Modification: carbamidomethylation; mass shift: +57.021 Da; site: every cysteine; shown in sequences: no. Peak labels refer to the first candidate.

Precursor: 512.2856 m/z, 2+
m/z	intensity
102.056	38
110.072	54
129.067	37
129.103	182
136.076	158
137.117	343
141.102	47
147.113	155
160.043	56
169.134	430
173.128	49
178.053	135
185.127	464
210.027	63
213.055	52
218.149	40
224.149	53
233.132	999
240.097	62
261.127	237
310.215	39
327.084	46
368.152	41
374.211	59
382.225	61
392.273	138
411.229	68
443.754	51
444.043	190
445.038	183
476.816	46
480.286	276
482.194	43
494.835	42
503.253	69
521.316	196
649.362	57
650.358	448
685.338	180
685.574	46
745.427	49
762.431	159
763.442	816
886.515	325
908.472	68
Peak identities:
185.127  y_1 +R(+10.01)
392.273  y_3 +AK(+8.01)
521.316  y_4 +E
650.358  y_5 +E
763.442  y_6 +I
382.225  y_6++
261.127  b_2 +M(+15.99)I
374.211  b_3 +I
503.253  b_4 +E
745.427  y_6-H2O
310.215  b_3-CH4SO
233.132  a_2
480.286  precursor-CH4SO++
102.056  imm E
Assignment: M(+15.99)IIEEAK(+8.01)R(+10.01) 99%
Mods: oxidation on M1, a heavy SILAC label on K7 and a heavy SILAC label on R8; Elemental formula: C30[13C]12H76N6[15N]6O14S; Calculated mass: 1022.5549 Da; Intensity explained: 53%; Bonds covered: 5 of 7; Measured neutral mass: 1022.557 Da; Stretches of unproven order: M1-I2, A6-K7

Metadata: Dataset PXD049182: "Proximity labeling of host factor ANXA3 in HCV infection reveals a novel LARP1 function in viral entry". Sample details: organism: Homo sapiens; hepatitis C virus; strain: Huh7.5; material: cell lysate streptavidin pull-down; extract: biotinylated proteins, streptavidin enrichment, in-gel trypsin digest. The peptides result from digestion with trypsin. Instrument = Q Exactive; fragmentation = HCD.